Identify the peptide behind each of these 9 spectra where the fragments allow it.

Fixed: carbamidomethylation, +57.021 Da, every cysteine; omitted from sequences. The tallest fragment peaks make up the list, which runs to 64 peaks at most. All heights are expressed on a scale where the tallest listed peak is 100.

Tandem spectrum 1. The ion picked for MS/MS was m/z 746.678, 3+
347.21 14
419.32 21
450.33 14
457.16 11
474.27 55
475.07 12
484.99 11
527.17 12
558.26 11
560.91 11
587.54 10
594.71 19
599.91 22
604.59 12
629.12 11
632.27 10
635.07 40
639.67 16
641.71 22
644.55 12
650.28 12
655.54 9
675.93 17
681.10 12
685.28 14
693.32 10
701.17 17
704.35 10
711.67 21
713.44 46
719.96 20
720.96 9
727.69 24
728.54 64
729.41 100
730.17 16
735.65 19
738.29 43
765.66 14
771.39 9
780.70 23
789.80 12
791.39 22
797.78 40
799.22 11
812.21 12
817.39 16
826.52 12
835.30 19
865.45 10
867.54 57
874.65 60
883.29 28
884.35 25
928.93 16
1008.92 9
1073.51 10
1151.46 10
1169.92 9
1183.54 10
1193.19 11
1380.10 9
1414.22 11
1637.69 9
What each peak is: 474.27 y4, 713.44 y13^2+, 738.29 b13-H2O^2+ or b6-NH3, 797.78 b14^2+, 883.29 b16^2+, 817.39 b15-H2O^2+, 644.55 y6, 475.07 y4 M+1, 527.17 y10^2+, 826.52 b15^2+, 799.22 y15^2+, 457.16 y4-NH3, 1183.54 y11, 587.54 y5
Match: KPWTEIGNEMGSM[Dioxidation]TGLPSDR - 25%; or KPW[Dioxidation]TEIGNEMGSMTGLPSDR - 10%; or KPWTEIGNEM[Dioxidation]GSMTGLPSDR - 5%; or none of these - 60%
Same sequence; the site is what is uncertain.

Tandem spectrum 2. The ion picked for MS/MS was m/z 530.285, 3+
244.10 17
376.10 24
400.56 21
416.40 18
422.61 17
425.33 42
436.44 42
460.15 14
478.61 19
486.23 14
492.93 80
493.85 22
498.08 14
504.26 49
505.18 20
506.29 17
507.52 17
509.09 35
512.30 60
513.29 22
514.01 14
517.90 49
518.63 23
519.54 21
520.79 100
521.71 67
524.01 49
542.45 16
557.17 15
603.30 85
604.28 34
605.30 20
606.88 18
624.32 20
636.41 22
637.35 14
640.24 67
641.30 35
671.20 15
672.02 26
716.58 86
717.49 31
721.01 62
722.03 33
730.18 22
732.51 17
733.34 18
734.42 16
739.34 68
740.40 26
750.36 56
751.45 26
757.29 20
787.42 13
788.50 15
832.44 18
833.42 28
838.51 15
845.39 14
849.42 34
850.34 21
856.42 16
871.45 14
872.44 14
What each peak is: 716.58 y14^2+, 492.93 b9^2+, 732.51 y7, 856.42 b8, 845.39 y8, 460.15 y4
Match: RIEAASDLQGSALEK at M+1 - 95%
Share of listed intensity explained: 12%
Protein match: Alanine--tRNA ligase (KP509_17G026800, A0A8T2SWV6)

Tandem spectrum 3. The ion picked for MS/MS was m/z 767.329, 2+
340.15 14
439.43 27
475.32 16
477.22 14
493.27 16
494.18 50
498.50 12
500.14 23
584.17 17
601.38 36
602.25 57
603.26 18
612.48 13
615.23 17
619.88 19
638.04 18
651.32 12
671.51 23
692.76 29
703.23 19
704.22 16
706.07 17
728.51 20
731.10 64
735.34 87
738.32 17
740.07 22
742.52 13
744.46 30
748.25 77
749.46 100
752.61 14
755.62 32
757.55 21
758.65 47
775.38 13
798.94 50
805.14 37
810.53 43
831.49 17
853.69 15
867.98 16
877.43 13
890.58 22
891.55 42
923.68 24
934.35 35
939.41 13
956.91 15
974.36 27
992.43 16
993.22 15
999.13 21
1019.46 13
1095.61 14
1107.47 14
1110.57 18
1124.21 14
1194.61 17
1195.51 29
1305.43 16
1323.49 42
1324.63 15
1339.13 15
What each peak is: 602.25 y4, 758.65 prec-H2O^2+, 1323.49 y10, 439.43 y6^2+ or y3, 974.36 y7-H2O, 603.26 y4 M+1, 1194.61 y9, 584.17 y4-H2O, 1305.43 y10-H2O, 992.43 y7, 1324.63 y10 M+1, 340.15 b3, 1107.47 y8, 1095.61 b9, 877.43 y6
Match: PLESDDM[Oxidation]QYTYR - 90%
Share of listed intensity explained: 21%

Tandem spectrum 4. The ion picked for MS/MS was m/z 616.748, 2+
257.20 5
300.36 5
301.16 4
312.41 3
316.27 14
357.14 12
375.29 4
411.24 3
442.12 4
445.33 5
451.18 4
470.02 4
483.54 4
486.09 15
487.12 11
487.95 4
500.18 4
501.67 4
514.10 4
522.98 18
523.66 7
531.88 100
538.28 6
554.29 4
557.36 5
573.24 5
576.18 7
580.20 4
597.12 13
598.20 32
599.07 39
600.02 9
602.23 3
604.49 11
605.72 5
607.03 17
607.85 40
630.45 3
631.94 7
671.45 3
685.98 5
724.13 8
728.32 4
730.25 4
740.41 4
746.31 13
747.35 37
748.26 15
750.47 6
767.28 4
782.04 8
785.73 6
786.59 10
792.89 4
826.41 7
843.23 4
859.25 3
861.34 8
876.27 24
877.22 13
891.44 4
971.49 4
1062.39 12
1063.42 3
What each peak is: 531.88 y8^2+, 607.85 prec-H2O^2+, 747.35 y6, 876.27 y7, 748.26 y6 M+1, 486.09 b4, 746.31 b6, 877.22 y7 M+1, 357.14 b3, 1062.39 y8, 487.12 y4, 861.34 b7, 257.20 y2, 487.95 y4 M+1, 843.23 b7-H2O, 728.32 b6-H2O, 1063.42 y8 M+1
Match: GLWEEMDDTH - 99%
Share of listed intensity explained: 49%

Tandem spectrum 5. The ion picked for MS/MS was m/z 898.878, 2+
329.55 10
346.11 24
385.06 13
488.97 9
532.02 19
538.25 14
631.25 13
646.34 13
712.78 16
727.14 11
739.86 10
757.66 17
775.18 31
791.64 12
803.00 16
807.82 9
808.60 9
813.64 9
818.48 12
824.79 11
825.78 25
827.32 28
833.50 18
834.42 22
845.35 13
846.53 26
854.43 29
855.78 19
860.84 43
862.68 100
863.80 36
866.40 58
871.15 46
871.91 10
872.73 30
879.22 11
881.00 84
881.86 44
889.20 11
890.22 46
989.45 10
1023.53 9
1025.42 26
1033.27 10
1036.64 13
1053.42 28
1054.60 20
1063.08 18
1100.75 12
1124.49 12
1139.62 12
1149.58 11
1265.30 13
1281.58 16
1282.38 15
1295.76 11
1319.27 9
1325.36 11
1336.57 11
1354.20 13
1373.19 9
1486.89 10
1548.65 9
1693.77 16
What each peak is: 890.22 prec-H2O^2+, 775.18 y7, 1053.42 y9, 346.11 y3, 1054.60 y9 M+1, 532.02 y5, 1281.58 y11, 1282.38 y11 M+1, 646.34 y6, 1265.30 b11, 631.25 b6, 1336.57 b12
Match: ISEGEDLM[Oxidation]MENADNGR - 75%; or ISEGEDLMM[Oxidation]ENADNGR - 25%
Same sequence; the site is what is uncertain.

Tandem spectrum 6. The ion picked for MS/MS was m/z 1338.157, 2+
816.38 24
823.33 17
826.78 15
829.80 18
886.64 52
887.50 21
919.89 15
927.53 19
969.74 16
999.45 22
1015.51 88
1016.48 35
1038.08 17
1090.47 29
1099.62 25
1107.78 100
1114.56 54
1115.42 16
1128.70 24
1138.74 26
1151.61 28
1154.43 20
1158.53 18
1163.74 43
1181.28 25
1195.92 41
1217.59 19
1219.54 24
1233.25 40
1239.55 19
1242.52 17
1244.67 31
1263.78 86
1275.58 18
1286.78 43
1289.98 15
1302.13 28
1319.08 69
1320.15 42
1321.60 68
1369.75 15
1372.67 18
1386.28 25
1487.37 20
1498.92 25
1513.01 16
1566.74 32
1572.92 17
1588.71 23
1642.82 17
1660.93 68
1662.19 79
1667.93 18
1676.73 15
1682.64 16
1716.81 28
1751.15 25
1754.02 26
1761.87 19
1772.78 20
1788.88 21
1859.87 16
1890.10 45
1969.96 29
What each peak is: 1107.78 y19^2+, 1015.51 y9, 1660.93 b14, 1114.56 y10, 886.64 b8, 1286.78 b11-H2O, 1016.48 y9 M+1, 816.38 y7, 1788.88 b15, 1772.78 y15-NH3, 1642.82 b14-H2O, 1242.52 y11, 1859.87 b16, 1115.42 y10 M+1
Match: AVYQPDLVW[Dioxidation]SLEQVQANINDANR - 35%; or none of these - 65%

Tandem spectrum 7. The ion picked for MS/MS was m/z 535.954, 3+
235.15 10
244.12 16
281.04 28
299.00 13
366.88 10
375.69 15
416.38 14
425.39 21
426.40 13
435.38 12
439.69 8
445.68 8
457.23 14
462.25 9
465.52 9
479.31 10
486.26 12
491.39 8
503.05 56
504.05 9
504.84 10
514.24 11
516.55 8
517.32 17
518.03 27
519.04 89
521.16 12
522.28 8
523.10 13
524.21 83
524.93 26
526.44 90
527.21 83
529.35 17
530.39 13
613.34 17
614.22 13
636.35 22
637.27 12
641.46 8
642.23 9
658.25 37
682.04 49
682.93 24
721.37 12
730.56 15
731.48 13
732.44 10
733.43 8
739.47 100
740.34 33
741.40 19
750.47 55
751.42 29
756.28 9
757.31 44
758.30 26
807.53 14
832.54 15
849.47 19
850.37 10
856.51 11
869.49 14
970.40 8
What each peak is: 739.47 y13^2+, 750.47 y6, 682.04 y12^2+ or b12^2+, 757.31 b7, 658.25 b6, 751.42 y6 M+1, 758.30 b7 M+1, 636.35 y5, 425.39 y7^2+, 849.47 y7, 517.32 y4-H2O, 244.12 y2 or b2, 730.56 b13^2+ or y13-H2O^2+, 375.69 y6^2+, 721.37 b13-H2O^2+, 637.27 y5 M+1, 856.51 b8, 850.37 y7 M+1, 970.40 b9
Match: KN[Deamidated]DEGLVVNTYKPK - 95%
Share of listed intensity explained: 35%
Protein match: Ferredoxin--NADP reductase, chloroplastic (KP509_32G074200, A0A8T2QW06)

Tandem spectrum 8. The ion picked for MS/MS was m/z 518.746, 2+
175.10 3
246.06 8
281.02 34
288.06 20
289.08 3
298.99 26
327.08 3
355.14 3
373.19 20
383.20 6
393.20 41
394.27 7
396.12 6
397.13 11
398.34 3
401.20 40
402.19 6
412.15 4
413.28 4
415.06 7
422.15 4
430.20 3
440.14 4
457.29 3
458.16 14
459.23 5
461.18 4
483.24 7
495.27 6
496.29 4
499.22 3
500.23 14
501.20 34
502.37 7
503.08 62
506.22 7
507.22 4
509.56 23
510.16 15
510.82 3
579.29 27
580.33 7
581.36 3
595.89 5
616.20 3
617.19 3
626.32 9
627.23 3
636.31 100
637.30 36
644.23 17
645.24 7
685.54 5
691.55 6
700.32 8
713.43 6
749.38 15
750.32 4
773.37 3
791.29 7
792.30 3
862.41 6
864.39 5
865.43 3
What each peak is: 636.31 y5, 393.20 y3, 401.20 b4, 637.30 y5 M+1, 579.29 y4, 509.56 prec-H2O^2+, 288.06 b3, 373.19 a4, 644.23 b6, 749.38 y6, 458.16 b5, 626.32 b6-H2O, 246.06 y2, 580.33 y4 M+1, 394.27 y3 M+1, 645.24 b6 M+1, 791.29 b7, 862.41 b8, 402.19 b4 M+1, 383.20 b4-H2O, 459.23 b5 M+1, 864.39 y7, 440.14 b5-H2O, 750.32 y6 M+1, 430.20 a5, 175.10 y1, 773.37 b7-H2O, 865.43 y7 M+1, 792.30 b7 M+1
Match: N[Deamidated]GDLGWFAR - 99%
Share of listed intensity explained: 58%
Protein match: Peptidyl-prolyl cis-trans isomerase (KP509_17G056700, A0A8T2SVA3)

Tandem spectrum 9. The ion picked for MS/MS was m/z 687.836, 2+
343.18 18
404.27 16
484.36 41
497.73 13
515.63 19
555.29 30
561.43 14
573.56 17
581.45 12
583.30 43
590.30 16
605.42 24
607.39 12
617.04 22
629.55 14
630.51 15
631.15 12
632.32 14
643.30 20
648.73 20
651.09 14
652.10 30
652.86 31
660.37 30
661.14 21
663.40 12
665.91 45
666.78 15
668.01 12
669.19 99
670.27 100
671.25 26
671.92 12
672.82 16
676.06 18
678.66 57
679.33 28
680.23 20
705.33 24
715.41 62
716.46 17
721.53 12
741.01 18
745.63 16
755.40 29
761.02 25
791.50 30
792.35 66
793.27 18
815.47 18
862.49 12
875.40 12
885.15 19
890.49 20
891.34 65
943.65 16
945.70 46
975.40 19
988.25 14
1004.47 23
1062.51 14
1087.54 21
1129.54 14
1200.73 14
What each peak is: 670.27 b7, 792.35 y6, 891.34 y7, 678.66 prec-H2O^2+, 583.30 b6, 484.36 b5, 671.25 b7 M+1, 705.33 y5, 1004.47 y8, 343.18 a4, 793.27 y6 M+1, 404.27 y3, 590.30 y4
Match: AADIIVSDWNN[Deamidated]R - 90%; or AADIIVSDWN[Deamidated]NR - 10%
Same sequence; the site is what is uncertain.
Share of listed intensity explained: 32%
Protein match: Pesticidal crystal protein domain-containing protein (KP509_17G043800, A0A8T2STV0)

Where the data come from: Species of origin: Ceratopteris richardii. Digestion enzyme: trypsin. Spectra from Orbitrap Fusion. Fragment masses are of low resolution, good to about 0.5 m/z.